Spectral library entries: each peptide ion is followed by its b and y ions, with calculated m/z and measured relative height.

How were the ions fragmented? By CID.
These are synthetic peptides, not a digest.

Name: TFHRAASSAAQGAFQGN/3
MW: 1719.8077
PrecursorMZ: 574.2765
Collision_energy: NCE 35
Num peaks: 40
190.082 90 y2
249.123 4 b2
271.645 3 b4^2
307.164 2 b5^2
318.141 94 y3
342.682 14 b6^2
386.182 15 b3
386.198 15 b7^2
429.714 17 b8^2
465.209 311 y4
465.233 311 b9^2
500.752 150 b10^2
536.246 37 y5
542.283 40 b4
564.781 426 b11^2
593.268 333 y6
593.292 333 b12^2
613.320 9 b5
628.810 620 b13^2
668.324 6 y14^2
684.358 18 b6
702.344 753 b14^2
721.326 79 y7
736.853 18 y15^2
766.374 999 b15^2
771.390 9 b7
792.363 29 y8
794.884 659 b16^2
858.422 5 b8
863.401 6 y9
929.459 11 b9
950.433 27 y10
1000.496 17 b10
1037.465 2 y11
1108.502 1 y12
1128.554 6 b11
1179.539 1 y13
1185.576 2 b12
1256.613 4 b13
1403.682 1 b14

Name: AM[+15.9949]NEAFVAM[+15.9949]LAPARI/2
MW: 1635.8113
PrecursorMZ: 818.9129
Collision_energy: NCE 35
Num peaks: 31
288.203 19 y2
333.123 7 b3
359.240 8 y3
394.228 1 y7^2
429.747 1 y8^2
456.293 999 y4
462.165 37 b4
479.281 1 y9^2
527.330 240 y5
533.202 27 b5
552.815 1 y10^2
588.334 2 y11^2
640.414 77 y6
680.271 54 b6
709.877 8 y13^2
753.366 188 b14^2
779.339 89 b7
783.394 4 y14^2
787.449 136 y7
850.376 34 b8
858.487 251 y8
957.555 148 y9
997.412 48 b9
1104.623 131 y10
1110.496 160 b10
1175.661 96 y11
1181.533 839 b11
1278.586 7 b12
1304.703 14 y12
1349.623 30 b13
1418.746 28 y13

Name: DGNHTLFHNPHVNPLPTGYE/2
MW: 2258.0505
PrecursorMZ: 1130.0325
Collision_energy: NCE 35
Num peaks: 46
368.145 14 y3
424.158 30 b4
469.193 18 y4
525.205 46 b5
566.246 919 y5
567.260 250 b10^2
612.306 11 y11^2
635.789 16 b11^2
638.289 92 b6
669.328 5 y12^2
679.330 90 y6
685.323 41 b12^2
742.345 99 b13^2
776.383 379 y7
785.358 169 b7
790.871 61 b14^2
811.392 7 y14^2
847.413 232 b15^2
890.425 471 y8
895.940 39 b16^2
918.457 51 y16^2
922.417 297 b8
946.464 54 b17^2
974.974 61 b18^2
986.987 182 y17^2
989.494 84 y9
1036.459 592 b9
1044.008 58 y18^2
1056.506 475 b19^2
1072.519 999 y19^2
1126.553 1 y10
1133.512 7 b10
1223.605 580 y11
1270.571 175 b11
1337.648 218 y12
1369.640 613 b12
1474.707 286 y13
1483.682 450 b13
1580.735 31 b14
1621.776 200 y14
1693.819 495 b15
1734.860 79 y15
1790.872 2 b16
1835.907 52 y16
1891.920 1 b17
1972.966 1 y17

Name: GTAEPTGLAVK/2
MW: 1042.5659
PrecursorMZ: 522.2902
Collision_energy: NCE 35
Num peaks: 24
147.113 1 y1
159.076 15 b2
230.114 17 b3
244.166 6 y5^2
246.181 14 y2
317.218 55 y3
343.216 90 y7^2
359.156 278 b4
407.737 18 y8^2
430.302 9 y4
443.256 111 y9^2
456.209 19 b5
487.324 33 y5
493.779 18 y10^2
557.257 15 b6
588.372 14 y6
614.278 6 b7
685.424 999 y7
727.362 46 b8
798.399 24 b9
814.467 108 y8
885.504 146 y9
897.468 75 b10
986.552 1 y10

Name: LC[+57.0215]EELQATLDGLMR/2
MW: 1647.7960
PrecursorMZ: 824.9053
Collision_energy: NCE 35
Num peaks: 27
274.122 224 b2
306.159 248 y2
403.165 165 b3
403.215 165 y7^2
419.243 195 y3
476.265 672 y4
532.207 401 b4
559.305 60 y10^2
591.292 769 y5
645.291 564 b5
688.348 113 y12^2
704.376 659 y6
768.363 403 y13^2
773.350 644 b6
805.424 879 y7
844.387 401 b7
876.461 940 y8
945.435 217 b8
1004.519 999 y9
1058.519 293 b9
1117.603 542 y10
1173.546 357 b10
1230.567 108 b11
1246.646 433 y11
1343.651 127 b12
1375.689 272 y12
1474.692 238 b13

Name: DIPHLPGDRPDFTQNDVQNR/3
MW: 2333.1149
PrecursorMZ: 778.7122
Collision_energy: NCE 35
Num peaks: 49
229.118 2 b2
232.119 1 b4^2
289.162 1 y2
316.162 1 y5^2
326.171 2 b3
337.187 1 b6^2
373.183 1 y6^2
417.220 4 y3
423.211 2 b8^2
437.212 1 y7^2
463.230 30 b4
487.736 3 y8^2
501.262 2 b9^2
516.289 39 y4
561.270 2 y9^2
576.314 71 b5
607.302 17 b11^2
631.316 4 y5
667.310 4 y11^2
673.367 4 b6
680.836 4 b12^2
730.388 5 b7
731.360 5 b13^2
745.359 57 y6
745.361 57 y12^2
802.874 6 y13^2
831.385 19 y14^2
845.415 9 b8
852.410 7 b15^2
873.417 5 y7
879.911 999 y15^2
909.924 37 b16^2
936.453 274 y16^2
959.458 3 b17^2
974.465 7 y8
1001.516 2 b9
1004.983 76 y17^2
1023.487 3 b18^2
1053.509 109 y18^2
1080.509 4 b19^2
1098.569 1 b10
1121.533 35 y9
1213.596 1 b11
1236.560 1 y10
1333.613 5 y11
1360.664 1 b12
1461.712 1 b13
1489.714 1 y12
1604.741 1 y13

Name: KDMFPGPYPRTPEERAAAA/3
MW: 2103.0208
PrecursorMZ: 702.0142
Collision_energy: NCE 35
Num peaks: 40
230.137 1 y5^2
232.129 1 y3
244.129 26 b2
303.166 1 y4
310.149 1 b5^2
359.180 3 y7^2
375.170 9 b3
387.186 2 b7^2
407.706 2 y8^2
458.230 1 y9^2
459.267 15 y5
522.238 56 b4
536.281 2 y10^2
584.807 9 y11^2
588.310 47 y6
595.295 9 b10^2
619.291 8 b5
645.819 6 b11^2
666.339 8 y12^2
676.312 7 b6
714.865 31 y13^2
717.353 1 y7
743.376 56 y14^2
758.866 30 b13^2
773.365 1 b7
791.902 999 y15^2
814.405 15 y8
823.388 8 b14^2
865.436 168 y16^2
901.438 2 b15^2
915.453 15 y9
930.957 256 y17^2
936.428 12 b8
988.470 470 y18^2
1033.481 1 b9
1071.554 1 y10
1168.607 1 y11
1189.582 1 b10
1290.630 1 b11
1729.866 1 y16

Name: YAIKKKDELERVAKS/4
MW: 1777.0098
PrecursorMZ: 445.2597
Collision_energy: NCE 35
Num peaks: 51
153.095 1 y3^2
202.132 1 b5^3
202.629 1 y4^2
234.145 8 y2
235.108 81 b2
244.830 4 b6^3
268.164 1 y7^3
280.679 19 y5^2
305.182 4 y3
311.178 1 y8^3
326.187 1 b8^3
345.201 3 y6^2
348.192 8 b3
349.521 11 y9^3
363.882 3 b9^3
366.742 107 b6^2
392.219 55 y10^3
401.743 35 y7^2
404.250 3 y4
406.896 7 b10^3
424.255 64 b7^2
434.917 26 y11^3
458.930 20 b11^3
466.264 88 y8^2
476.287 14 b4
477.616 140 y12^3
488.777 14 b8^2
491.952 3 b12^3
515.310 999 y13^3
515.631 999 b13^3
523.777 123 y9^2
538.989 692 y14^3
545.319 14 b9^2
558.330 4 b14^3
560.352 8 y5
587.825 52 y10^2
604.382 19 b5
609.840 14 b10^2
651.872 124 y11^2
687.891 1 b11^2
689.394 8 y6
715.920 23 y12^2
732.477 2 b6
737.425 4 b12^2
772.943 23 b13^2
802.478 4 y7
847.504 2 b7
931.521 3 y8
976.546 1 b8
1046.548 1 y9
1174.643 1 y10